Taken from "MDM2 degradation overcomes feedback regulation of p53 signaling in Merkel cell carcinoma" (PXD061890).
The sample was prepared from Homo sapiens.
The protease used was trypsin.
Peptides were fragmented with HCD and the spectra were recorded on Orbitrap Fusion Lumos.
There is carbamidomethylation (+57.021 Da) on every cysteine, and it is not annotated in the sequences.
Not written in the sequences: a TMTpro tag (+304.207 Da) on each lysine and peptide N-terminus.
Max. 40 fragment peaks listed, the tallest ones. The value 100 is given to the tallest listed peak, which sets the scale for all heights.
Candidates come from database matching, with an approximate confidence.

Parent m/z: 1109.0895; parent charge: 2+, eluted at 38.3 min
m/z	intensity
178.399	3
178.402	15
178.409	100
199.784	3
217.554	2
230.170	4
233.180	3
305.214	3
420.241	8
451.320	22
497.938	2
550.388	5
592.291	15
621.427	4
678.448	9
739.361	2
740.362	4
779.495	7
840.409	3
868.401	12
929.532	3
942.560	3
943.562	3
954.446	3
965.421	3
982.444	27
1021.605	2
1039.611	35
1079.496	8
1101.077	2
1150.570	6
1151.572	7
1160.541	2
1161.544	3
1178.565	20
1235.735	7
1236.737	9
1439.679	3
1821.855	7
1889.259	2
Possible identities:
* DGDFENPVPYTGAVK	firm, 99%
Calculated monoisotopic mass: 2216.1610 Da | Mass error: +1.5 ppm | Matched intensity: 59% | Measured neutral mass: 2216.164 Da | Order not fixed by the main ion series: G2-D3
What each peak is:
mz,ion
1039.611,y7
982.444,b6
451.320,y1
1178.565,b8
592.291,b3
868.401,b5
678.448,y4
1236.737,y9 iso1
1079.496,b7
420.241,b1
1151.572,a8 iso1
1235.735,y9
779.495,y5
1150.570,a8
550.388,y2
621.427,y3
840.409,a5
954.446,a6
1161.544,b8-NH3
943.562,y6 iso1
305.214,intact tag
942.560,y6
965.421,b6-NH3
739.361,b4
1021.605,y7-H2O